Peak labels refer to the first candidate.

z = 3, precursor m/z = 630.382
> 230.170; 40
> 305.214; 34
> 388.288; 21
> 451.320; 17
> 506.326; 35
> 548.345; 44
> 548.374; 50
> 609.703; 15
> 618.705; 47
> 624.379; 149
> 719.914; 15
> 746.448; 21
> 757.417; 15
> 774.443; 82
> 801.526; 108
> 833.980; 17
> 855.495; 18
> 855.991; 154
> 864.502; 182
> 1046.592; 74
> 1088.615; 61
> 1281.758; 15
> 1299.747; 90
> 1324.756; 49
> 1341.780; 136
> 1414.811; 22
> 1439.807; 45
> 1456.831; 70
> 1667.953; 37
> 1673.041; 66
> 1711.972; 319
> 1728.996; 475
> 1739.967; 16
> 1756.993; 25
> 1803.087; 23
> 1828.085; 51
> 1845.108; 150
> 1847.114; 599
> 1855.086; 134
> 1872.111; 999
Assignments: y1 +K[TMTpro] at 451.32 | y2 +P at 548.37 | y4 +PR at 801.53 | b2 +[TMTpro]-SR at 548.35 | b4 +PE at 774.44 | b7 +TGR at 1088.62 | b9 +PR at 1341.78 | b10^2 +P at 719.91 | b4-NH3 at 757.42 | a4 at 746.45 | precursor-H2O^3 at 624.38 | tag ion at 305.21
Proposed peptides:
* [TMTpro]-SRPETGRPRPK[TMTpro]	0.99
Chemical formula: C69[13C]14H143N23[15N]4O22
Explained intensity: 16%
Bond coverage: 5 of 10
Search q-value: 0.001
Stretches of unproven order: S1-R2, P3-E4, T5-R7, P8-R9

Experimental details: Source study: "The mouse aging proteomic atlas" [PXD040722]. The sample is from Mus musculus. Recorded for this sample: strain: C57BL/6J; genotype: wild type; mixed in run: ages 6, 15, 24 and 30 months. Proteins were cut into peptides with trypsin. The mass spectrometer was Orbitrap Fusion Lumos.